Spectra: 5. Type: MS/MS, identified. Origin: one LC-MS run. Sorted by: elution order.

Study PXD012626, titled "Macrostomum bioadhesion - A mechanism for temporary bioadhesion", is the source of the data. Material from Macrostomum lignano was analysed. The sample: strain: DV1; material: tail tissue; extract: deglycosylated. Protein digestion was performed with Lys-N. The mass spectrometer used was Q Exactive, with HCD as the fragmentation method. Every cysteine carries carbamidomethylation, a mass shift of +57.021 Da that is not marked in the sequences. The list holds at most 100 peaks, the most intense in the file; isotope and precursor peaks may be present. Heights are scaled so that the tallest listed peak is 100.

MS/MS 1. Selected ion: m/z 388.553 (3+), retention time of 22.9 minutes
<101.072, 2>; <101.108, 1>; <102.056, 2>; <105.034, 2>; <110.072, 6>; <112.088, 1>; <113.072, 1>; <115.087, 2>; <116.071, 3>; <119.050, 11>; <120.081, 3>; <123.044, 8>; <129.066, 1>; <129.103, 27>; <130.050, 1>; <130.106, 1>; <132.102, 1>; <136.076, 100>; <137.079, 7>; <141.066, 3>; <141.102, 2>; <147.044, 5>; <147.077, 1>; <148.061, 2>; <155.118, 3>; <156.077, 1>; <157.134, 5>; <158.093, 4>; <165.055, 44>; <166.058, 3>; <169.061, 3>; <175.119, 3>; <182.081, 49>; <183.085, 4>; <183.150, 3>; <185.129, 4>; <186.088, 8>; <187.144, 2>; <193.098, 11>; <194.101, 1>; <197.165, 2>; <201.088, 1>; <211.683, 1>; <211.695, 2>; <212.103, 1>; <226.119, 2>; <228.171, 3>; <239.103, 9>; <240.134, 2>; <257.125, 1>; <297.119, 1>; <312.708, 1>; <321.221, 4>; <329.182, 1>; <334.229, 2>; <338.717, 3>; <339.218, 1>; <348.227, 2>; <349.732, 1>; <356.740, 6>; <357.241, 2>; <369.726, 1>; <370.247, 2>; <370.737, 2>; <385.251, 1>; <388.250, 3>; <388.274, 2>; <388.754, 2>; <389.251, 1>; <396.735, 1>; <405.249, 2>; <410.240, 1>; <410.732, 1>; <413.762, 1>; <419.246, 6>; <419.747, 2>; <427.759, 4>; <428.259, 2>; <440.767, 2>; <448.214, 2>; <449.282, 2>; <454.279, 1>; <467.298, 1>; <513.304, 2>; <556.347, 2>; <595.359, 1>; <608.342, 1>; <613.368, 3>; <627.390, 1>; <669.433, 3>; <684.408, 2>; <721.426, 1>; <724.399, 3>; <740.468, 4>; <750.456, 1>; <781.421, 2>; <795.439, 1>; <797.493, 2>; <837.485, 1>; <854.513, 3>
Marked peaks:
| m/z | ion |
|---|---|
| 182.08 | y1 |
| 239.10 | y2 |
| 228.17 | b2 |
| 556.35 | b5 |
| 669.43 | b6 |
| 740.47 | b7 |
| 370.74 | b7(2+) |
| 854.51 | b8 |
| 427.76 | b8(2+) |
| 467.30 | b4-H2O |
| 837.49 | b8-NH3 |
| 419.25 | b8-NH3(2+) |
| 101.11 | a1 |
| 101.07 | internal-AG-CO |
| 129.07 | internal-AG |
| 157.13 | internal-AL-CO |
| 158.09 | internal-AN-CO |
| 185.13 | internal-AL |
| 186.09 | internal-AN |
| 201.09 | internal-EA |
| 257.13 | internal-ANA |
| 329.18 | internal-KEA |
| 102.06 | imm E |
| 136.08 | imm Y |
| 137.08 | imm Y iso1 |
| 183.09 | y1 iso1 |
| 419.75 | b8-NH3(2+) iso1 |
| 428.26 | b8(2+) iso1 |
Putative IDs:
1) KVKEALANAGY - 99%
Modified residues: none; Formula: C52H86N14O16; Observed mass: 1162.637 Da

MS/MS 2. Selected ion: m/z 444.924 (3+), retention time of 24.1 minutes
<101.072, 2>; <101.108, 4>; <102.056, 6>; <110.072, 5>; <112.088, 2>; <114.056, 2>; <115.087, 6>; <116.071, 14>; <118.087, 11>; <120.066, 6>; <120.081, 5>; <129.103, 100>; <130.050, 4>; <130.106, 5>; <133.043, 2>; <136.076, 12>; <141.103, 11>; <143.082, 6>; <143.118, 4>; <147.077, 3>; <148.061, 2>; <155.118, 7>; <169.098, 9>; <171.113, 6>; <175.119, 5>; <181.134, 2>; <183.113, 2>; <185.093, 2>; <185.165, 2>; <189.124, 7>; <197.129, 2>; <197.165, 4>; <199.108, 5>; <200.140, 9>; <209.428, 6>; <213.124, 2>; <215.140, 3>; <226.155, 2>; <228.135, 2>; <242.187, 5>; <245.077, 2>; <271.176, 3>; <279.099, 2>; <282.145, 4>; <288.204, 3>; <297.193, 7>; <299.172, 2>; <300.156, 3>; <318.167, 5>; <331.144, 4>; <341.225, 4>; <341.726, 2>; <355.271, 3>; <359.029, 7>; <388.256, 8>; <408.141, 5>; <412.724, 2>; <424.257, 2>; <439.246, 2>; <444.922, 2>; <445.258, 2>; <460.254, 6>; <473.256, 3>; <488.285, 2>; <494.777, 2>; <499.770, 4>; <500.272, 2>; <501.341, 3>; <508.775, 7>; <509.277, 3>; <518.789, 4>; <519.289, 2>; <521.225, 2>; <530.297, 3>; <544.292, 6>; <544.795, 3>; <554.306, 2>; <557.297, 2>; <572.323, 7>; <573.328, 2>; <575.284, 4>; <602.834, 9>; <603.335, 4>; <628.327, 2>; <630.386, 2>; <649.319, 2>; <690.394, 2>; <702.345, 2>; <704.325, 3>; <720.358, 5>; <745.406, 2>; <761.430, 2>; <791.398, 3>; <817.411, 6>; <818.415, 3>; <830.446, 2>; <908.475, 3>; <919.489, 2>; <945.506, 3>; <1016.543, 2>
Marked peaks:
| m/z | ion |
|---|---|
| 118.09 | y1 |
| 189.12 | y2 |
| 388.26 | y4 |
| 501.34 | y5 |
| 630.39 | y6 |
| 745.41 | y7 |
| 908.48 | y8 |
| 518.79 | y9(2+) |
| 554.31 | y10(2+) |
| 602.83 | y11(2+) |
| 226.16 | b2 |
| 297.19 | b3 |
| 945.51 | b8 |
| 473.26 | b8(2+) |
| 171.11 | y2-H2O |
| 101.11 | a1 |
| 439.25 | p-NH3(3+) |
| 444.92 | p(3+) |
| 102.06 | imm E |
| 136.08 | imm Y |
| 445.26 | p(3+) iso1 |
| 519.29 | y9(2+) iso1 |
| 603.34 | y11(2+) iso1 |
Putative IDs:
1) KPAKYDEIKAAV - 98%
Modified residues: none; Formula: C61H101N15O18; Species: Macrostomum lignano; Observed mass: 1331.750 Da

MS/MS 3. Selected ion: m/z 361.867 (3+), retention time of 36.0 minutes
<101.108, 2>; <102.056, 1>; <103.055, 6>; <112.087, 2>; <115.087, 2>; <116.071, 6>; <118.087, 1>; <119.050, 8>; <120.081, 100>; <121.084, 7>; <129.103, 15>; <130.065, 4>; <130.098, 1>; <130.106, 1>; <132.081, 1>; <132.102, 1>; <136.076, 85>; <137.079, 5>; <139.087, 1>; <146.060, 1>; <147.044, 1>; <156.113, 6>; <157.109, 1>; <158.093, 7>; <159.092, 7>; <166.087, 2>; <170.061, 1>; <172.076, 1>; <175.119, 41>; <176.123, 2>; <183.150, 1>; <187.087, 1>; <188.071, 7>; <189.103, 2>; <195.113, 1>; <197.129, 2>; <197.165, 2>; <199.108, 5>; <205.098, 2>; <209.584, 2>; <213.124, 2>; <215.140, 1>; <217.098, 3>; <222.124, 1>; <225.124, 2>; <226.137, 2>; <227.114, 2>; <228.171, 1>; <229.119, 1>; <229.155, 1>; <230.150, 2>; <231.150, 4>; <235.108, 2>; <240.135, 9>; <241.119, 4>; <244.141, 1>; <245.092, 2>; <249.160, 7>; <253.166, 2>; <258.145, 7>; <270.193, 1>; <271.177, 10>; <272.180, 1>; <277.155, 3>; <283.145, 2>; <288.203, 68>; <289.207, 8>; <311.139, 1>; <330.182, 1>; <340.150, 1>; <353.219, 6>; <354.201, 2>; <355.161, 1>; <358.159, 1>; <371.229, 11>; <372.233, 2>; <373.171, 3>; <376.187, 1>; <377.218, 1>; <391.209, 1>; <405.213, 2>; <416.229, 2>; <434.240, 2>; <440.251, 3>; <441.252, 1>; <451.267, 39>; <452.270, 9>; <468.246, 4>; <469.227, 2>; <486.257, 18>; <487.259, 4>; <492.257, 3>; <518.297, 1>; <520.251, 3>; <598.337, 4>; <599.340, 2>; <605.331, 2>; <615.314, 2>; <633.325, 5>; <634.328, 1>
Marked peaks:
| m/z | ion |
|---|---|
| 175.12 | y1 |
| 288.20 | y2 |
| 451.27 | y3 |
| 226.14 | y3(2+) |
| 598.34 | y4 |
| 258.15 | b2 |
| 371.23 | b3 |
| 486.26 | b4 |
| 633.33 | b5 |
| 157.11 | y1-H2O |
| 158.09 | y1-NH3 |
| 270.19 | y2-H2O |
| 271.18 | y2-NH3 |
| 434.24 | y3-NH3 |
| 405.21 | y6-NH3(2+) |
| 240.14 | b2-H2O |
| 241.12 | b2-NH3 |
| 353.22 | b3-H2O |
| 354.20 | b3-NH3 |
| 468.25 | b4-H2O |
| 469.23 | b4-NH3 |
| 615.31 | b5-H2O |
| 101.11 | a1 |
| 230.15 | a2 |
| 605.33 | a5 |
| 229.12 | internal-LD |
| 249.16 | internal-YL-CO |
| 277.16 | internal-YL |
| 283.15 | internal-FY-CO |
| 311.14 | internal-FY |
| 340.15 | internal-ELD-H2O |
| 358.16 | internal-ELD |
| 376.19 | internal-LDF |
| 102.06 | imm E |
| 112.09 | imm R-NH3 |
| 120.08 | imm F |
| 136.08 | imm Y |
| 121.08 | imm F iso1 |
| 137.08 | imm Y iso1 |
| 176.12 | y1 iso1 |
| 272.18 | y2-NH3 iso1 |
| 289.21 | y2 iso1 |
| 372.23 | b3 iso1 |
| 452.27 | y3 iso1 |
| 487.26 | b4 iso1 |
| 599.34 | y4 iso1 |
| 634.33 | b5 iso1 |
Putative IDs:
1) KELDFYLR - 99%
Modified residues: none; Formula: C51H78N12O14; Observed mass: 1082.579 Da

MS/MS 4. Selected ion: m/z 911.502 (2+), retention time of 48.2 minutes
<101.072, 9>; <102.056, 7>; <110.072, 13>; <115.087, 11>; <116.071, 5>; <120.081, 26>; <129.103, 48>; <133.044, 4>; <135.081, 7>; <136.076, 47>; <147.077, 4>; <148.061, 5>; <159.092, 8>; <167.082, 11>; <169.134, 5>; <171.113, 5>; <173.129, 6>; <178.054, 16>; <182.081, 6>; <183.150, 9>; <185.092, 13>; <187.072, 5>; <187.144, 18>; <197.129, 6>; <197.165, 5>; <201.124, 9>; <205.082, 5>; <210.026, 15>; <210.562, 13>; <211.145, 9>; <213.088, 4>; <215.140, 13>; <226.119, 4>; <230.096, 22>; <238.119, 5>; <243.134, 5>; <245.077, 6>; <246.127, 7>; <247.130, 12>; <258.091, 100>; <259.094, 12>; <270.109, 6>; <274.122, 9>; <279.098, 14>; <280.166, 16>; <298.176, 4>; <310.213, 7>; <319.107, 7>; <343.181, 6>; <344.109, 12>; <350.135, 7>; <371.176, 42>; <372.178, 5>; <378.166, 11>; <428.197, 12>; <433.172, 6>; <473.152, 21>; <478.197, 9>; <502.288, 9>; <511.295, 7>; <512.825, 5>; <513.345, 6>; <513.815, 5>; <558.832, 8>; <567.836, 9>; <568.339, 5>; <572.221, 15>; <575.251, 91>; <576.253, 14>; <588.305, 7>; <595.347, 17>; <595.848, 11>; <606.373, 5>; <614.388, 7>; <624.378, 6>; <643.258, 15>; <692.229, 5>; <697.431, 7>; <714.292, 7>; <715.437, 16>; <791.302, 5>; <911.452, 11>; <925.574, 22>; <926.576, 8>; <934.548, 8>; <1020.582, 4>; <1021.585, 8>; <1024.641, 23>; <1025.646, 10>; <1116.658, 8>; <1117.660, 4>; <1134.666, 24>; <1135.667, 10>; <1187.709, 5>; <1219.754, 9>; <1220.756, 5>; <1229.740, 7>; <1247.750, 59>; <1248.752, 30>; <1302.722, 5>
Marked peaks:
| m/z | ion |
|---|---|
| 148.06 | y1 |
| 205.08 | y2 |
| 478.20 | y4 |
| 575.25 | y5 |
| 606.37 | b6 |
| 934.55 | b10 |
| 1021.59 | b11 |
| 511.30 | b11(2+) |
| 1134.67 | b12 |
| 567.84 | b12(2+) |
| 1247.75 | b13 |
| 624.38 | b13(2+) |
| 187.07 | y2-H2O |
| 211.15 | b2-NH3 |
| 502.29 | b11-H2O(2+) |
| 1116.66 | b12-H2O |
| 558.83 | b12-H2O(2+) |
| 1229.74 | b13-H2O |
| 1219.75 | a13 |
| 371.18 | internal-IPC |
| 428.20 | internal-PCIG |
| 102.06 | imm E |
| 110.07 | imm H |
| 133.04 | imm C(cam) |
| 372.18 | internal-IPC iso1 |
| 568.34 | b12(2+) iso1 |
| 576.25 | y5 iso1 |
| 1117.66 | b12-H2O iso1 |
| 1135.67 | b12 iso1 |
| 1220.76 | a13 iso1 |
| 1248.75 | b13 iso1 |
Putative IDs:
1) KVGHALSAGLSLIPCIGE - 90%
Modified residues: only the fixed ones; Formula: C80H136N22O24S; Observed mass: 1820.989 Da

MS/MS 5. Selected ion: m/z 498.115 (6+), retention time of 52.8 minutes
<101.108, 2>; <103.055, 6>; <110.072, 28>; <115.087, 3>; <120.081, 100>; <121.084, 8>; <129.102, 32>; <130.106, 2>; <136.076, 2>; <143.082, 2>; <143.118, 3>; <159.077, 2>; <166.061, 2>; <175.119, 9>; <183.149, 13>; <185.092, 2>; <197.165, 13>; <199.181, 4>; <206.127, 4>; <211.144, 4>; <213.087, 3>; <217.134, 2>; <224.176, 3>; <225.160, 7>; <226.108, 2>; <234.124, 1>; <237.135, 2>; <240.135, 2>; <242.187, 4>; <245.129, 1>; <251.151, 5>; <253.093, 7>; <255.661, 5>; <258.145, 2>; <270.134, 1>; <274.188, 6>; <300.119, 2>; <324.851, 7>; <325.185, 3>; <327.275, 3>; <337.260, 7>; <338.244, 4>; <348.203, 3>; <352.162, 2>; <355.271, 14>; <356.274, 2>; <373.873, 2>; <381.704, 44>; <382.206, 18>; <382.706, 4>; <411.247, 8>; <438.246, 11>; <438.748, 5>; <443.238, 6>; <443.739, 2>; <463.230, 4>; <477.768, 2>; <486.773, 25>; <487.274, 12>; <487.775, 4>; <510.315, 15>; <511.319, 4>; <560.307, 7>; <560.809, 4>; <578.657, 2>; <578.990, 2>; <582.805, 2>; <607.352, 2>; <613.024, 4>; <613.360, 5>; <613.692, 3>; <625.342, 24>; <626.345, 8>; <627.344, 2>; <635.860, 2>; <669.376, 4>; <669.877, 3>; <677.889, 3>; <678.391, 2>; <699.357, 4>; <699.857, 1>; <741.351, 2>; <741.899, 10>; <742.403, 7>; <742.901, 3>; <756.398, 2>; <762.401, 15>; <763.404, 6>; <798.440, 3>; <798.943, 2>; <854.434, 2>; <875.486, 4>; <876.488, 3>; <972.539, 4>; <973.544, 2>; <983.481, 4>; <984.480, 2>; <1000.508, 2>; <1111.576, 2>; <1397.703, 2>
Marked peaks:
| m/z | ion |
|---|---|
| 175.12 | y1 |
| 274.19 | y2 |
| 411.25 | y3 |
| 206.13 | y3(2+) |
| 510.32 | y4 |
| 255.66 | y4(2+) |
| 625.34 | y5 |
| 762.40 | y6 |
| 381.70 | y6(2+) |
| 875.49 | y7 |
| 438.25 | y7(2+) |
| 972.54 | y8 |
| 486.77 | y8(2+) |
| 324.85 | y8(3+) |
| 560.31 | y9(2+) |
| 373.87 | y9(3+) |
| 242.19 | b2 |
| 355.27 | b3 |
| 669.38 | b12(2+) |
| 477.77 | y8-H2O(2+) |
| 224.18 | b2-H2O |
| 225.16 | b2-NH3 |
| 337.26 | b3-H2O |
| 338.24 | b3-NH3 |
| 101.11 | a1 |
| 327.28 | a3 |
| 115.09 | internal-AA-CO |
| 143.08 | internal-AA |
| 159.08 | internal-AS |
| 183.15 | internal-IP-CO |
| 185.09 | internal-PD-CO |
| 211.14 | internal-IP |
| 213.09 | internal-PD |
| 217.13 | internal-FP-CO |
| 237.14 | internal-VH |
| 240.14 | internal-EK-H2O |
| 245.13 | internal-FP |
| 251.15 | internal-LH |
| 253.09 | internal-HD |
| 258.15 | internal-EK |
| 300.12 | internal-PDS |
| 348.20 | internal-PLH |
| 352.16 | internal-HDV |
| 463.23 | internal-PLHD |
| 699.36 | internal-PLHDVH |
| 110.07 | imm H |
| 120.08 | imm F |
| 121.08 | imm F iso1 |
| 325.19 | y8(3+) iso1 |
| 356.27 | b3 iso1 |
| 382.21 | y6(2+) iso1 |
| 382.71 | y6(2+) iso2 |
| 438.75 | y7(2+) iso1 |
| 487.27 | y8(2+) iso1 |
| 487.78 | y8(2+) iso2 |
| 511.32 | y4 iso1 |
| 560.81 | y9(2+) iso1 |
| 626.35 | y5 iso1 |
| 627.34 | y5 iso2 |
| 669.88 | b12(2+) iso1 |
| 763.40 | y6 iso1 |
| 876.49 | y7 iso1 |
| 973.54 | y8 iso1 |
Putative IDs:
1) KLIPDSIGRDIEKAASGIFPLHDVHVR - 99%
Modified residues: none; Formula: C134H219N39O38; Observed mass: 2982.646 Da